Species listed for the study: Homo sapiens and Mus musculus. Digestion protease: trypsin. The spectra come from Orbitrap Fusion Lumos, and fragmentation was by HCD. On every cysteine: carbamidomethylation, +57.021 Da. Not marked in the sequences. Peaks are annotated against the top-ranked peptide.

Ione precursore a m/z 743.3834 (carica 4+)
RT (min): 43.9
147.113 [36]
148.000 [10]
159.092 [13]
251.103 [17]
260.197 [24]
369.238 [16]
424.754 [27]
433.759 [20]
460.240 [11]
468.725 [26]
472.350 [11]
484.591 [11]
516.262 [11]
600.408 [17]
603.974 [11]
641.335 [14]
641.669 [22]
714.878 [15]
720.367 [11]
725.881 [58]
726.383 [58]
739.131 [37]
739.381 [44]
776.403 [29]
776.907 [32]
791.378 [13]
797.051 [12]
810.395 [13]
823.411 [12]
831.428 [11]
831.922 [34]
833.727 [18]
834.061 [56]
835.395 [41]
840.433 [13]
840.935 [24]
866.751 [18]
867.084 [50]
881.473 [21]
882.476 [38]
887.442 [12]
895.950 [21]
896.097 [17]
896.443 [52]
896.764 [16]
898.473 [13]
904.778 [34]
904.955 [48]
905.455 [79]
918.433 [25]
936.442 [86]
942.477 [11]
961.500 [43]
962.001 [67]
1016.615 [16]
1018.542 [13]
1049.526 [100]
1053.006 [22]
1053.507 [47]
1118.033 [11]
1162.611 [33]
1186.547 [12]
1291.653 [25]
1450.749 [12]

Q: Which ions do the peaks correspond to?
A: 147.113 is y1, 251.103 is a2, 260.197 is y2, 369.238 is y6²⁺, 424.754 is y7-H2O²⁺, 433.759 is y7²⁺, 468.725 is b8²⁺, 472.350 is y4, 516.262 is b9-H2O²⁺, 600.408 is y5, 641.335 is y16³⁺, 641.669 is y16³⁺ 13C, 720.367 is b6, 725.881 is y12²⁺, 726.383 is y12²⁺ 13C, 739.131 is p-NH3⁴⁺, 739.381 is p-NH3⁴⁺ 13C, 776.403 is y13²⁺, 776.907 is y13²⁺ 13C, 831.428 is y14-H2O²⁺, 831.922 is y14-NH3²⁺, 833.727 is b21³⁺, 835.395 is b7, 840.433 is y14²⁺, 840.935 is y14²⁺ 13C, 866.751 is b22³⁺, 867.084 is b22³⁺ 13C, 895.950 is y15-H2O²⁺, 896.443 is y15-NH3²⁺, 904.955 is y15²⁺, 905.455 is y15²⁺ 13C, 918.433 is b8-H2O, 936.442 is b8, 961.500 is y16²⁺, 962.001 is y16²⁺ 13C, 1049.526 is b9, 1053.006 is b18²⁺, 1053.507 is b18²⁺ 13C, 1162.611 is b10, 1291.653 is b11, 1450.749 is y12

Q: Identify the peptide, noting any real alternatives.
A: DYTRALDTLLEQTPKEDDEHQVIIK (high)